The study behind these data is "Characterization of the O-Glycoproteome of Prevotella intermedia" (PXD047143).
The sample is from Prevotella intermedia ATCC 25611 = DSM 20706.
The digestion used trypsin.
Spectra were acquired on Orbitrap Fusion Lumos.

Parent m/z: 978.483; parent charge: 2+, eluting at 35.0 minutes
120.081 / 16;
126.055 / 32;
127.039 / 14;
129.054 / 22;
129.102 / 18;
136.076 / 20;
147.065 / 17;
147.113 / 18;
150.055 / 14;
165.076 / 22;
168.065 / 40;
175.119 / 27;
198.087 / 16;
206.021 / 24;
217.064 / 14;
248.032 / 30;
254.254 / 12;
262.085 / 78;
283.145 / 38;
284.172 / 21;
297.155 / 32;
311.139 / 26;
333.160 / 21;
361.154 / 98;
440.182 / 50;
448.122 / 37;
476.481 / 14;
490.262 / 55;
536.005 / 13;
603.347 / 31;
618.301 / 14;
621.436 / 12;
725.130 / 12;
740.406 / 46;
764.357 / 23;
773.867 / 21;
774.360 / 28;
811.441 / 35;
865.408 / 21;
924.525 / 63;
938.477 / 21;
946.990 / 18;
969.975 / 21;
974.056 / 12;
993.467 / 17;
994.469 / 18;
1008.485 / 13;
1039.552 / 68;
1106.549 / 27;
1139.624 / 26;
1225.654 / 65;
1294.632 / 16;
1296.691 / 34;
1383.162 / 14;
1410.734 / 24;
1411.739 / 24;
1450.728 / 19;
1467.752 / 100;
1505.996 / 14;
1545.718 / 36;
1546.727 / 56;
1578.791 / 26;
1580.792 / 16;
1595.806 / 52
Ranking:
1. M[+15.9949]NVQGNASVDLAHLTVDR, 99%
PTMs: oxidation on M1
Elemental formula: C80H134N26O29S
Monoisotopic mass: 1954.9531 Da
Bonds covered: 13 of 17
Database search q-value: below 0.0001
Fragment annotation: {"y14": 1467.752, "b3": 361.154, "b2": 262.085, "y9": 1039.552, "y11": 1225.654, "y8": 924.525, "y4": 490.262, "y15": 1595.806, "y6": 740.406, "y7": 811.441, "y12": 1296.691, "b3-CH4SO": 297.155, "y5": 603.347, "y1": 175.119, "y15-NH3": 1578.791, "y13 13C": 1411.739, "y13": 1410.734, "a3": 333.160, "p-NH3++": 969.975, "y14-NH3": 1450.728, "b2-CH4SO": 198.087}